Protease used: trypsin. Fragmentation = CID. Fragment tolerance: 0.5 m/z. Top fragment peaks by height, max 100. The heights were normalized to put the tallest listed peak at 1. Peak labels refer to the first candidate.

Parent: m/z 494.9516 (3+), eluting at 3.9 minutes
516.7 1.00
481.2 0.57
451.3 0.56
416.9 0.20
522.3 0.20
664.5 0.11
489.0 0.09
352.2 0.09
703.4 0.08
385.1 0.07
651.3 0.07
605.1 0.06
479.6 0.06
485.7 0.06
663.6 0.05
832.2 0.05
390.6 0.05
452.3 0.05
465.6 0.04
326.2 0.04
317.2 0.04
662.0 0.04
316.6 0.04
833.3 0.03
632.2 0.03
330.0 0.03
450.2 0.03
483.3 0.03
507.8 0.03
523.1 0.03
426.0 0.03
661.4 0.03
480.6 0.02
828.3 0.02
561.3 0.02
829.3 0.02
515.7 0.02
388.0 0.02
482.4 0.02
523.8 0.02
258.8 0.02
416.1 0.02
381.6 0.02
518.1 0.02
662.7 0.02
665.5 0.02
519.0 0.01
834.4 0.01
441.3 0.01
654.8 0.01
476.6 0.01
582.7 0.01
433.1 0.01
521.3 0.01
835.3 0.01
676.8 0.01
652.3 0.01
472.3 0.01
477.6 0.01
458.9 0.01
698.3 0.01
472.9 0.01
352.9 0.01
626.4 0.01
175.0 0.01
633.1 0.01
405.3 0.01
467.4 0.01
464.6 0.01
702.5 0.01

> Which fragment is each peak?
[(451.3, "y1 +K(itraq8)"), (522.3, "y2 +A"), (651.3, "y3 +E"), (390.6, "y4++ +E"), (561.3, "b2 +(itraq8)-QQ"), (632.2, "b3 +A"), (703.4, "b4 +A"), (352.2, "b4++"), (832.2, "b5 +E"), (416.9, "b5++"), (481.2, "b6++ +E"), (516.7, "b7++ +A"), (489.0, "p-H2O+++"), (452.3, "y1 isotope"), (523.1, "y2 isotope"), (633.1, "b3 isotope"), (652.3, "y3 isotope"), (833.3, "b5 isotope")]

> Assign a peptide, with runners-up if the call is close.
  (itraq8)-QQAAEEAK(itraq8) (confidence 99%)